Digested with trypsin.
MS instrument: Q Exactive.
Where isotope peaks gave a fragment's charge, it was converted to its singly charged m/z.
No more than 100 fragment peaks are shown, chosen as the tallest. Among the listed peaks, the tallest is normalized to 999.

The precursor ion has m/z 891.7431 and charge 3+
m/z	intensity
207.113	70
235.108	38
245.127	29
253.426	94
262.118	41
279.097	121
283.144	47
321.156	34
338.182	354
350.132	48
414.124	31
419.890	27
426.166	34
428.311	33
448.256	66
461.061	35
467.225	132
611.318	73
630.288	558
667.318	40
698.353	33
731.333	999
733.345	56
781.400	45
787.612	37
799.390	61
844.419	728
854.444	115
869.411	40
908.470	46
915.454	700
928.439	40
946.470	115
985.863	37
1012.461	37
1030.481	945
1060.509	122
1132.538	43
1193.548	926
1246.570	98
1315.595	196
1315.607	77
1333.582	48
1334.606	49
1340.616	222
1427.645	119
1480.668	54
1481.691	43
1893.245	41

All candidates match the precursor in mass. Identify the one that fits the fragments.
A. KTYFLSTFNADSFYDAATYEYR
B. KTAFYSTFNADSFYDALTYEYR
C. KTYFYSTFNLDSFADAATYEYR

It's B: KTAFYSTFNADSFYDALTYEYR.

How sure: 99%
Marked peaks:
y2	338.182
y3	467.225
y4	630.288
y5	731.333
y6	844.419
y7	915.454
y8	1030.481
y9	1193.548
y10	1340.616
y11	1427.645
b4	448.256
b5	611.318
b6	698.353
b7	799.390
b8	946.470
b9	1060.509
b11	1246.570
b13	1480.668
y2-NH3	321.156
y8-H2O	1012.461
b12-H2O	1315.595
int(SF-CO)	207.113
int(SF)	235.108
int(FN)	262.118
int(YD)	279.097
int(DSF)	350.132
int(FYD)	426.166